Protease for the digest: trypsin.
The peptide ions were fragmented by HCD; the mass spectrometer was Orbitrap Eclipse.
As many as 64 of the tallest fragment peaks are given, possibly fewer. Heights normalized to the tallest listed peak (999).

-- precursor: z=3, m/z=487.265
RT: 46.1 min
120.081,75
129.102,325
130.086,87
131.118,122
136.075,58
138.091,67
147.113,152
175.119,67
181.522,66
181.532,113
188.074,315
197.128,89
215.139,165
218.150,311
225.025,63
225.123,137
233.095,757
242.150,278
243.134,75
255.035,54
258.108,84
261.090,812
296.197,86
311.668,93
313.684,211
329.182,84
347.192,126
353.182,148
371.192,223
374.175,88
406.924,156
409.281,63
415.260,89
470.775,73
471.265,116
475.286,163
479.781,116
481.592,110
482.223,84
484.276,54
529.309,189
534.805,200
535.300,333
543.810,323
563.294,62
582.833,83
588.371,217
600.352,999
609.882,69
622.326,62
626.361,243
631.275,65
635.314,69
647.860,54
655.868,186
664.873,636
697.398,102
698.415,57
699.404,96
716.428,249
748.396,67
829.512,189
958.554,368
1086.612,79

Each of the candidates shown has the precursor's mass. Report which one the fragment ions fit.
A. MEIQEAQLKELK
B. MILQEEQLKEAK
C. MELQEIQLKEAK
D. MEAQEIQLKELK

MELQEIQLKEAK (C). Matched ions (b and y): 12 for A, 7 for B, 17 for C and 4 for D.

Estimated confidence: firm, 98%
Fragment assignments: [(129.102, "y1-H2O"), (130.086, "y1-NH3"), (147.113, "y1"), (215.139, "internal EL-CO"), (218.150, "y2"), (225.123, "internal EL-H2O"), (233.095, "a2"), (242.150, "internal LQ"), (243.134, "internal EL"), (258.108, "internal QE"), (261.090, "b2"), (329.182, "y3-H2O"), (347.192, "y3"), (353.182, "internal ELQ-H2O"), (371.192, "internal ELQ"), (374.175, "b3"), (415.260, "y7(2+)"), (470.775, "y8-H2O(2+)"), (471.265, "y8-NH3(2+)"), (475.286, "y4"), (479.781, "y8(2+)"), (481.592, "precursor-NH3(3+)"), (484.276, "internal LQEI"), (534.805, "y9-H2O(2+)"), (535.300, "y9-NH3(2+)"), (543.810, "y9(2+)"), (588.371, "y5"), (600.352, "y10(2+)"), (631.275, "b5"), (655.868, "y11-H2O(2+)"), (664.873, "y11(2+)"), (698.415, "y6-H2O"), (699.404, "y6-NH3"), (716.428, "y6"), (829.512, "y7"), (958.554, "y8"), (1086.612, "y9")]